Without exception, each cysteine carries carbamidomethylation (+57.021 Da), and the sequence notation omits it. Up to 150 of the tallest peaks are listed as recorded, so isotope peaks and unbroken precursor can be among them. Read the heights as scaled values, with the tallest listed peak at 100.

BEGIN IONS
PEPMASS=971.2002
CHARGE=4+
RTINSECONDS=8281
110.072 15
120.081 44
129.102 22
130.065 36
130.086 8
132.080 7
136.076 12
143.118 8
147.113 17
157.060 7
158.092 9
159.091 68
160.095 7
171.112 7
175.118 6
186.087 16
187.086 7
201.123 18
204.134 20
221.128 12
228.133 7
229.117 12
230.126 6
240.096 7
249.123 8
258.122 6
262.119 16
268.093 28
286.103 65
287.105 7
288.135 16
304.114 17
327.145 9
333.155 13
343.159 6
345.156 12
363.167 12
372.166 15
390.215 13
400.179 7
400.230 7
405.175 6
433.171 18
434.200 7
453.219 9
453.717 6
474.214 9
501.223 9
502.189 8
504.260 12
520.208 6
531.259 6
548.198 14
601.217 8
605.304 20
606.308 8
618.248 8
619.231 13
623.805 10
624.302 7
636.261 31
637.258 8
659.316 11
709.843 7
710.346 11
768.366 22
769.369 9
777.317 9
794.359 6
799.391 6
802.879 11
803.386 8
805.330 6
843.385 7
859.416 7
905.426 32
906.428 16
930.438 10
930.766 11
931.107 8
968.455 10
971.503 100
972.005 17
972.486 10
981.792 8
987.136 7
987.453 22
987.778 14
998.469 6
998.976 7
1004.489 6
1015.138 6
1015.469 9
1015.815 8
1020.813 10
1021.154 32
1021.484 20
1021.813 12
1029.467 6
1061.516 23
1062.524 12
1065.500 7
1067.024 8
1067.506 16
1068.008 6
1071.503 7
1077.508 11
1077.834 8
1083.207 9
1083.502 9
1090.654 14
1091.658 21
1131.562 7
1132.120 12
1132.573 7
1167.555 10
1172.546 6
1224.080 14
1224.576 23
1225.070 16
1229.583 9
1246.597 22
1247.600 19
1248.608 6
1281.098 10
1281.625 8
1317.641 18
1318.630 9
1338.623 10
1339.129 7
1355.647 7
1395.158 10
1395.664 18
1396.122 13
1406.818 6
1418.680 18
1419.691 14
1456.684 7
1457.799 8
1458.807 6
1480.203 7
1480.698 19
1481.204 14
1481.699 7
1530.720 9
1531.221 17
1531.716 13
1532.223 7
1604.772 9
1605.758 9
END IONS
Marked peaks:
- y1 +K, 147.113
- y2 +G, 204.134
- y3 +W, 390.215
- y4 +N, 504.260
- y5 +T, 605.304
- y6 +Y, 768.366
- y7 +H, 905.426
- y7 2+, 453.219
- y8 +V, 1004.489
- y9 +G, 1061.516
- y9 2+, 531.259
- y11 +GQ, 1246.597
- y11 2+, 623.805
- y12 +A, 1317.641
- y12 2+, 659.316
- y13 +T, 1418.680
- y13 2+, 709.843
- y14 +W, 1604.772
- y14 2+, 802.879
- y15 2+ +L, 859.416
- y17 2+ +MF, 998.469
- y18 2+ +H, 1067.024
- y21 2+ +NAE, 1224.080
- y24 2+ +NDI, 1395.158
- y24 3+, 930.438
- y26 2+ +GL, 1480.203
- y26 3+, 987.136
- y27 2+ +T, 1530.720
- y27 3+, 1020.813
- b3 +DST, 304.114
- b6 +FNA, 636.261
- y1-H2O, 129.102
- y1-NH3, 130.086
- y8-NH3, 987.453
- y10-NH3, 1172.546
- y11-NH3, 1229.583
- y14-NH3 2+, 794.359
- b3-H2O, 286.103
- b4-H2O, 433.171
- b5-NH3, 548.198
- b6-H2O, 618.248
- b6-NH3, 619.231
- b7-NH3, 805.330
- b27-NH3 2+, 1480.698
- int GL-CO, 143.118
- int NA-CO, 158.092
- int GL, 171.112
- int NA, 186.087
- int DI-CO, 201.123
- int TF-CO, 221.128
- int LN, 228.133
- int DI, 229.117
- int TF, 249.123
- int AW, 258.122
- int FN, 262.119
- int WT, 288.135
- int WTG-H2O, 327.145
- int FNA, 333.155
- int LND, 343.159
- int WTG, 345.156
- int TFN, 363.167
- int NAW, 372.166
- int TFNA, 434.200
- Imm-H, 110.072
- Imm-F, 120.081
- Imm-Y, 136.076
- Imm-W, 159.091
- Imm-W 13C, 160.095
- b3-H2O 13C, 287.105
- y7 2+ 13C, 453.717
- y5 13C, 606.308
- y11 2+ 13C, 624.302
- y13 2+ 13C, 710.346
- y6 13C, 769.369
- y14 2+ 13C, 803.386
- y7 13C, 906.428
- y24 3+ 13C, 930.766
- y24 3+ 13C2, 931.107
- y17 2+ 13C, 998.976
- y27 3+ 13C, 1021.154
- y27 3+ 13C2, 1021.484
- y27 3+ 13C3, 1021.813
- y9 13C, 1062.524
- y21 2+ 13C, 1224.576
- y21 2+ 13C2, 1225.070
- y11 13C, 1247.600
- y11 13C2, 1248.608
- y24 2+ 13C, 1395.664
- y13 13C, 1419.691
- b27-NH3 2+ 13C, 1481.204
- b27-NH3 2+ 13C2, 1481.699
- y27 2+ 13C, 1531.221
- y27 2+ 13C2, 1531.716
- y27 2+ 13C3, 1532.223
Top hit: DSTFNAWTGLNDINAEHMFLWTAGQGVHYTNWGK
Confidence: 0.99
Calculated mass: 3880.7692 Da
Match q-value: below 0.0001
Protein match: Macrophage mannose receptor 1 (Mrc1, Q61830)
Residues: 1001-1034
Organism: Mus musculus

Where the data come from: The biological material was derived from Mus musculus. Recorded for this sample: genotype: wild type; material: skeletal muscle; extract: integral membrane fraction (carbonate-extracted); time: adult. The peptides result from digestion with trypsin.